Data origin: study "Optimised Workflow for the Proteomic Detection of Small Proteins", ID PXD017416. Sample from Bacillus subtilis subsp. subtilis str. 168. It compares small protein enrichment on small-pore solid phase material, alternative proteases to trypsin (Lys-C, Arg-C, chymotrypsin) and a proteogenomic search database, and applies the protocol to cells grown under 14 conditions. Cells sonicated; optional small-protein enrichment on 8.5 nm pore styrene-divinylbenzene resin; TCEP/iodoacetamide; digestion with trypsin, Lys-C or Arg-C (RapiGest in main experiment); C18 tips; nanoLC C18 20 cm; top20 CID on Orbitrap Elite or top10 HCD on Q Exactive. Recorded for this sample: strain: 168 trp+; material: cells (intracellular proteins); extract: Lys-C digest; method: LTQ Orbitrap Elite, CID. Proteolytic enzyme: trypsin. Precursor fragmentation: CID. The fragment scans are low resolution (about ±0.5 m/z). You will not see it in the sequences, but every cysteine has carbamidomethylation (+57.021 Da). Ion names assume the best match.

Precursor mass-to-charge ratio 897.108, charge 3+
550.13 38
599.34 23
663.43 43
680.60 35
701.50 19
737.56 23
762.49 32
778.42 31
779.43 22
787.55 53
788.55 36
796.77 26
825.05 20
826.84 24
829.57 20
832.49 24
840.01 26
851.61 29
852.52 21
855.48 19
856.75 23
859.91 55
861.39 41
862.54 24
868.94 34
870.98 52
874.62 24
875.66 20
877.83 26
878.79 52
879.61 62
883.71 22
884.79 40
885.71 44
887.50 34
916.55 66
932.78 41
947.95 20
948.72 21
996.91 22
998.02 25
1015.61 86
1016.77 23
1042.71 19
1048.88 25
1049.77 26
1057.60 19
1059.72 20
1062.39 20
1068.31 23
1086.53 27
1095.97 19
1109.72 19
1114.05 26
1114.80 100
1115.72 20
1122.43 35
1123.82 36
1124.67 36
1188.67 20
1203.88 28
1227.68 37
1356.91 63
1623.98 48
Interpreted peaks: 701.50 y7, 887.50 y9, 1086.53 y22^2, 1122.43 y23^2, 1203.88 y24^2, 778.42 y16^2 or b7
Candidates, best first:
  [+26.0157]-DAAYAMELGADGVLLNTAVSGADDPVK - weak, 40%
  something unlisted - weak, 60%
Precursor neutral mass: 2688.302 Da